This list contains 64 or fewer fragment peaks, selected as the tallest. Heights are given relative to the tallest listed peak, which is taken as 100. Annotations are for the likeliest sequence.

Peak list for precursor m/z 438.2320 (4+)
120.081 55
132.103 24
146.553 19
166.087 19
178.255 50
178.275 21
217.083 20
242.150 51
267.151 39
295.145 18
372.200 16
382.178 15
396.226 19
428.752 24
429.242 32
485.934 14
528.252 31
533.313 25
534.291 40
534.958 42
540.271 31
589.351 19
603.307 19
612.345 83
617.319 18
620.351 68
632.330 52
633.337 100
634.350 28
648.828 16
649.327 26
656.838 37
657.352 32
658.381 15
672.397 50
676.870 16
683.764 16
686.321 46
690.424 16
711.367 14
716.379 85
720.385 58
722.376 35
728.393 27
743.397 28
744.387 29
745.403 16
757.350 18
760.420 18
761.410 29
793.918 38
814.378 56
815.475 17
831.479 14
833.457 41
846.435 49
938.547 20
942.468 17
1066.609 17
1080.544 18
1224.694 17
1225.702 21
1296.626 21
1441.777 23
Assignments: y1 (166.087) | y5 (589.351) | y12^2+ (620.351) | y14^2+ (728.393) | y14^3+ (485.934) | y15^3+ (534.958) | z6 (672.397) | z10^2+ (533.313) | z12^2+ (612.345) | z13^2+ (676.870) | z14^2+ (720.385) | z15^2+ (793.918) | b2 (295.145) | b3 (382.178) | b14^2+ (743.397) | c4 (528.252) | c6 (686.321) | c7 (757.350) | c8 (814.378) | c9 (942.468) | c10^2+ (540.271) | c13^2+ (716.379) | z12+H (1224.694) | a2 (267.151) | int SE (217.083) | immonium F (120.081) | z12+H iso1 (1225.702)
Peptide: FFSETGAGKHVPRAVF, almost certain
Modifications: none | Molecular formula: C82H120N22O21 | Theoretical neutral mass: 1748.8998 Da | Error: -0.5 ppm | Intensity explained: 48% | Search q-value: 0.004

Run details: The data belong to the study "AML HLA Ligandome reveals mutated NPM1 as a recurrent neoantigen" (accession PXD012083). Sample: Homo sapiens. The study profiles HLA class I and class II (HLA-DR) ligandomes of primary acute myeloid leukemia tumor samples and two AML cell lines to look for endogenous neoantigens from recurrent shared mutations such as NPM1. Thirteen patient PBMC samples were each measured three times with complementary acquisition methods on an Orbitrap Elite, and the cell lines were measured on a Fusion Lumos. Conditions of this sample: clinical group: acute myeloid leukemia; extract: HLA-bound peptides (immunoprecipitation). The peptides went into the measurement without being digested by a protease. Fragmentation was carried out by EThcD.